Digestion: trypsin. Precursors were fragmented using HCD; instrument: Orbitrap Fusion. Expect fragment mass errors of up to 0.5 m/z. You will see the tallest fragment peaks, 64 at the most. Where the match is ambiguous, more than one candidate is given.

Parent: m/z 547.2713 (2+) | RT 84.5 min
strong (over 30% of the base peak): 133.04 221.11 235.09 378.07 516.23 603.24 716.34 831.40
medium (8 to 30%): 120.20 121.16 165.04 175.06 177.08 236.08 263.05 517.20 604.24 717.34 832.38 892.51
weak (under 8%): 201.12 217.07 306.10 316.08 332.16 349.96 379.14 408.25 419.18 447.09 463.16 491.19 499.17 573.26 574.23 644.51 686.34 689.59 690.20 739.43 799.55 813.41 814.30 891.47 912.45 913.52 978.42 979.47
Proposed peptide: DFDILEWR (confidence 99%)
Mods: none
Elemental formula: C51H72N12O15
Matched intensity: 61%
Bond coverage: 5 of 7
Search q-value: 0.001
Observed mass: 1092.528 Da
Termini: one end was not made by the enzyme
Residues the ladder does not order: L5-W7
Marked peaks: 175.06 -> y1, 603.24 -> y4, 716.34 -> y5, 831.40 -> y6, 978.42 -> y7, 263.05 -> b2, 378.07 -> b3, 491.19 -> b4, 813.41 -> y6-H2O, 235.09 -> a2, 463.16 -> a4, 891.47 -> a7, 120.20 -> Imm-F, 379.14 -> b3 M+1, 717.34 -> y5 M+1, 832.38 -> y6 M+1, 979.47 -> y7 M+1